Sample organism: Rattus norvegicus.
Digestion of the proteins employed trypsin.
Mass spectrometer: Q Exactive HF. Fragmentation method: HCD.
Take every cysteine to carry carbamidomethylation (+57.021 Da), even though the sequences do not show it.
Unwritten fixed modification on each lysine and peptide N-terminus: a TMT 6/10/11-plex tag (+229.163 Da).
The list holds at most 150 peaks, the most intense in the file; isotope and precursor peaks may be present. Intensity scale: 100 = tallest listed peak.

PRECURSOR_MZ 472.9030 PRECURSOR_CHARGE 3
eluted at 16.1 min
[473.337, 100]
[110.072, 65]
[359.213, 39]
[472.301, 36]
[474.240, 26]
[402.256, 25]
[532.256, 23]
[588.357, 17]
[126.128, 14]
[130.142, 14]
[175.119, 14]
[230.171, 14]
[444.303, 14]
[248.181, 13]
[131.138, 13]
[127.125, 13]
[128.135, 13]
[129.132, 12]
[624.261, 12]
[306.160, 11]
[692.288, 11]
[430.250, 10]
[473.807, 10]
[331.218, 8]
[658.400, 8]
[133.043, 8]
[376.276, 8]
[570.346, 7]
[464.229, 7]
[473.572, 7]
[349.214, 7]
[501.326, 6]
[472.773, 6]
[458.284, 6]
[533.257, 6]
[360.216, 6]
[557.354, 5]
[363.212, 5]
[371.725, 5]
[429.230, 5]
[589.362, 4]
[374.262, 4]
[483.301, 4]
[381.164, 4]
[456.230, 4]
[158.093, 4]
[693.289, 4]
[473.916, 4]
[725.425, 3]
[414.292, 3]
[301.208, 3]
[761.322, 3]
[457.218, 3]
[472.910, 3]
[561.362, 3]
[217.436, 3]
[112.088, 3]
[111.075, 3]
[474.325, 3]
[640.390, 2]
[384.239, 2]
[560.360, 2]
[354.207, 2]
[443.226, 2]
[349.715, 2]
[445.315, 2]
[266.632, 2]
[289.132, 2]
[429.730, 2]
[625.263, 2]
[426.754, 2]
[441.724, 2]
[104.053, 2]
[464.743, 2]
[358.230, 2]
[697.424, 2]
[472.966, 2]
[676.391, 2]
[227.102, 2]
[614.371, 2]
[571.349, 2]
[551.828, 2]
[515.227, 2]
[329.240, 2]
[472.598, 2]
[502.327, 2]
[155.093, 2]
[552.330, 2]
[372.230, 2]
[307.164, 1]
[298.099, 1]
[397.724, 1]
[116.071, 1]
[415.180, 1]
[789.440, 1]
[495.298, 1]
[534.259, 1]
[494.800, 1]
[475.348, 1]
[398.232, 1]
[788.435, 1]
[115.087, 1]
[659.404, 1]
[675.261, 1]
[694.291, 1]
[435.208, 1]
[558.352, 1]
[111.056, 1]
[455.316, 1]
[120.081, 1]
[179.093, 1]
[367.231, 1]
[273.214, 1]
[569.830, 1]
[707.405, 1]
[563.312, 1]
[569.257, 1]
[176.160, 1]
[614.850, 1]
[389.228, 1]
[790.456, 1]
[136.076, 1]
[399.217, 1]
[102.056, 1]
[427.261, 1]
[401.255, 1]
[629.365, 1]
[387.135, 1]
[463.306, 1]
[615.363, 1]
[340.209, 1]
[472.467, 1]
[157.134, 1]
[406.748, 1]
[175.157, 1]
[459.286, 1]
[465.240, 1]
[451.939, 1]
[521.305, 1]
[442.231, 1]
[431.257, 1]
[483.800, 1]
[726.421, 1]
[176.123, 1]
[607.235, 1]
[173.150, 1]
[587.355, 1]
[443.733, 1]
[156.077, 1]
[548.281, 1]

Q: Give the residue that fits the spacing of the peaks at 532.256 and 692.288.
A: Difference 160.032, in line with cysteine (C) with carbamidomethylation (residue mass 160.031).

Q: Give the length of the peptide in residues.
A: It has 10 residues.

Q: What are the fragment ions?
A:
imm(E): 102.056
imm(M): 104.053
imm(H): 110.072
imm(H) 13C: 111.075
imm(R-NH3): 112.088
tag reporter: 126.128
tag reporter: 127.125
tag reporter: 128.135
tag reporter: 129.132
tag reporter: 130.142
tag reporter: 131.138
imm(C(cam)): 133.043
y1-NH3: 158.093
y1: 175.119
y1 13C: 176.123
whole tag: 230.171
y4²⁺: 266.632
a1: 273.214
y2-NH3: 289.132
b1: 301.208
y2: 306.160
y2 13C: 307.164
b5-H2O²⁺: 354.207
b5²⁺: 363.212
int CPE: 387.135
b2: 414.292
y6²⁺: 415.180
y3: 435.208
b6²⁺: 443.226
b3: 501.326
b3 13C: 502.327
y4-NH3: 515.227
y4: 532.256
y4 13C: 533.257
y4 13C2: 534.259
a4: 560.360
b4-H2O: 570.346
b4-H2O 13C: 571.349
b4: 588.357
b4 13C: 589.362
y5-NH3: 675.261
y5: 692.288
y5 13C: 693.289
y5 13C2: 694.291
b5-H2O: 707.405

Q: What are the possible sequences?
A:
1) ALSSHCPEMR | very high

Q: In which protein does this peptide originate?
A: Beta-1,4-glucuronyltransferase 1 (B4gat1, D3ZHA1), residues 141 to 150.